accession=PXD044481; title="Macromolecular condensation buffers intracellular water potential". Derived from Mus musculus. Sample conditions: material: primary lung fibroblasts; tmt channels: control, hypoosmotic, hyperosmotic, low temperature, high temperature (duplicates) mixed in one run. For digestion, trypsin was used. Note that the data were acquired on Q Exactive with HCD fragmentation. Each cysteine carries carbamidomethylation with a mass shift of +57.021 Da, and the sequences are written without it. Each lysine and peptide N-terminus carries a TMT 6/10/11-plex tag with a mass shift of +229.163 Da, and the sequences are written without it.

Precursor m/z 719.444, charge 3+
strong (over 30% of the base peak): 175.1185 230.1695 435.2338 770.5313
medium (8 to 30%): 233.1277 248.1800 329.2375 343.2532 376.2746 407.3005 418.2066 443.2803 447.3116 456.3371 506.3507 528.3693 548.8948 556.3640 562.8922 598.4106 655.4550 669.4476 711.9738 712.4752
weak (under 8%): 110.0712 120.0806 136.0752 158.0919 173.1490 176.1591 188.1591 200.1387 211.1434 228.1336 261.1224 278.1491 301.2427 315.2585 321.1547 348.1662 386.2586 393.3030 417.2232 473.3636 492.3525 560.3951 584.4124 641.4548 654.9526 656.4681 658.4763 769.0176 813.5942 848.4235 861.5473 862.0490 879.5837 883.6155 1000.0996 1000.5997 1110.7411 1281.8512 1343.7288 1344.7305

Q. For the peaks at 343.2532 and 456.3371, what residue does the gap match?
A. Gap of 113.0839 observed, consistent with residue mass 113.0841 for leucine or isoleucine (L/I).

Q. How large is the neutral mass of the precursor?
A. First m/z − 1.00728, then × 3: 2155.310 Da.

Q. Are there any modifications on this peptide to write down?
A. Nope.

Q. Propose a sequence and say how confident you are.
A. LLKPTLALNLADPYR - 0.99

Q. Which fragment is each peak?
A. y3 = 435.2338 | cleaved tag = 230.1695 | y1 = 175.1185 | internal KPT = 556.3640 | b7^2 = 598.4106 | internal LKPT = 669.4476 | b9^2 iso1 = 712.4752 | b9^2 = 711.9738 | b3^2 = 407.3005 | b6^2 = 562.8922 | b1 = 343.2532 | y3-NH3 = 418.2066 | b4-NH3^2 = 447.3116 | b5^2 = 506.3507 | b8^2 iso1 = 655.4550 | internal PY-CO = 233.1277 | b2 = 456.3371 | b8^2 = 654.9526 | y12 iso1 = 1344.7305 | a1 = 315.2585 | b12^2 iso1 = 862.0490 | y12 = 1343.7288 | y2-NH3 = 321.1547 | internal LN = 228.1336 | internal PY = 261.1224 | b12^2 = 861.5473 | y3-H2O = 417.2232 | immonium Y = 136.0752 | b3 = 813.5942 | y1-NH3 = 158.0919 | internal LN-CO = 200.1387 | y7 = 848.4235

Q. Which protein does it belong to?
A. Transcription factor JunB (Junb, P09450), residues 34 to 48.

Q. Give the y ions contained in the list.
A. y1, y3, y7 and y12.